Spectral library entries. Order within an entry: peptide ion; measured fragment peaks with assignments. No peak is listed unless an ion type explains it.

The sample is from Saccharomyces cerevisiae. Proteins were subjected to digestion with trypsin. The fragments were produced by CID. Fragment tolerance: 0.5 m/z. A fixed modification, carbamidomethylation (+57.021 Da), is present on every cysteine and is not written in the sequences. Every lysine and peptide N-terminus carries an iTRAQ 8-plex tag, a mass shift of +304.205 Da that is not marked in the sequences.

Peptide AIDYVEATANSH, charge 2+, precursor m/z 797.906
mass=242.9;height=239 y2
mass=357.1;height=283 y3
mass=376.1;height=315 b1
mass=529.2;height=449 y5
mass=600.2;height=507 y6
mass=604.2;height=908 b3
mass=605.4;height=314 b3 iso1
mass=767.3;height=678 b4
mass=789.0;height=787 p-H2O++
mass=991.3;height=440 y9
mass=992.3;height=306 y9 iso1
mass=995.4;height=804 b6
mass=996.4;height=610 b6 iso1
mass=1066.6;height=498 b7
mass=1067.6;height=328 b7 iso1
mass=1219.3;height=280 y11
mass=1220.6;height=1000 b9-H2O
mass=1221.6;height=372 b9-H2O iso1
mass=1352.6;height=531 b10
mass=1353.5;height=231 b10 iso1
mass=1439.6;height=799 b11
mass=1440.5;height=528 b11 iso1
Posterior probability: 0.99

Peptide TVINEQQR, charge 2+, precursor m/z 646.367
mass=406.2;height=408 b1
mass=413.0;height=101 y3-H2O
mass=431.1;height=743 y3
mass=487.1;height=119 b2-H2O
mass=505.2;height=398 b2
mass=618.3;height=501 b3
mass=637.1;height=180 p-H2O++
mass=674.2;height=262 y5
mass=732.4;height=280 b4
mass=787.4;height=378 y6
mass=861.4;height=1000 b5
mass=886.4;height=587 y7
mass=887.4;height=90 y7 iso1
mass=989.5;height=304 b6
mass=1117.5;height=333 b7
Posterior probability: 0.99